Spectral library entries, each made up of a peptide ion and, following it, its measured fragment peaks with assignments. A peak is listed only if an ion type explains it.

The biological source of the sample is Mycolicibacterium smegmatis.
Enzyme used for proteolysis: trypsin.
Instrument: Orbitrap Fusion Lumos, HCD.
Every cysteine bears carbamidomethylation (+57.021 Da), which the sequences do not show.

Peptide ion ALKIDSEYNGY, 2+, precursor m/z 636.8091
- 136.0749|100% (imm. Y)
- 157.1326|45% (a2)
- 182.0801|49% (y1)
- 239.1013|44% (y2)
- 278.1113|15% (int(YN))
- 426.3054|17% (b4)
- 541.3287|14% (b5)
- 757.4039|29% (b7)
- 1088.4873|18% (y9)
Posterior probability: 99%

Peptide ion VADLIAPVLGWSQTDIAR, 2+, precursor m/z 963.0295
- 169.1332|4% (int(PV-CO))
- 171.1120|10% (b2)
- 197.1271|6% (int(PV))
- 199.1796|3% (int(LI-CO))
- 227.1748|5% (int(LI))
- 229.1173|6% (int(DL))
- 246.1552|4% (y2)
- 286.1386|37% (b3)
- 298.2117|7% (int(LIA))
- 300.1544|11% (int(ADL))
- 342.2015|11% (int(DLI))
- 359.2391|10% (y3)
- 371.2281|18% (a4)
- 399.2228|30% (b4)
- 413.2383|18% (int(ADLI))
- 512.3066|9% (b5)
- 575.3129|5% (y5)
- 583.3444|10% (b6)
- 671.8585|7% (y12²⁺)
- 707.3735|5% (y13²⁺)
- 790.4024|19% (y7)
- 976.4815|14% (y8)
- 1033.5018|39% (y9)
- 1146.5834|18% (y10)
- 1342.7047|100% (y12)
- 1413.7406|39% (y13)
Posterior probability: 99%

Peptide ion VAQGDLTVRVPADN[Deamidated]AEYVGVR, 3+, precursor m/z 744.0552
- 159.0758|4% (int(AD-CO))
- 171.1121|15% (b2)
- 175.1181|4% (y1)
- 186.0869|3% (int(QG))
- 187.0707|8% (int(AD))
- 200.1022|6% (int(AQ))
- 201.1226|10% (int(TV))
- 229.1174|9% (int(DL))
- 299.1704|9% (b3)
- 301.1133|6% (int(QGD))
- 331.2080|6% (y3)
- 430.2761|6% (y4)
- 470.7628|3% (b9²⁺)
- 587.2830|3% (y11-H2O²⁺)
- 593.3386|12% (y5)
- 596.2844|12% (y11²⁺)
- 722.3806|12% (y6)
- 773.4033|19% (y14²⁺)
- 793.4178|38% (y7)
- 823.9272|45% (y15²⁺)
- 880.4682|34% (y16²⁺)
- 908.4453|45% (y8)
- 966.4863|100% (y18²⁺)
- 1022.0099|27% (y19-NH3²⁺)
- 1030.5211|25% (y19²⁺)
- 1066.0405|17% (y20²⁺)
- 1191.5598|15% (y11)
- 1290.6289|2% (y12)
- 1291.6317|2% (y12 isotope)
Posterior probability: 99%

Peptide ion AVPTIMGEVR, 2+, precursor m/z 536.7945
- 143.1171|20% (a2)
- 171.1118|18% (b2)
- 181.0958|9% (int(PT-H2O))
- 199.1064|20% (int(PT))
- 274.1858|10% (y2)
- 294.1796|7% (int(PTI-H2O))
- 312.1903|8% (int(PTI))
- 442.7359|3% (y8-H2O²⁺)
- 443.2297|3% (int(PTIM))
- 451.7395|100% (y8²⁺)
- 460.2491|20% (y4)
- 591.2883|38% (y5)
- 704.3715|42% (y6)
- 805.4199|30% (y7)
- 902.4700|26% (y8)
Posterior probability: 99%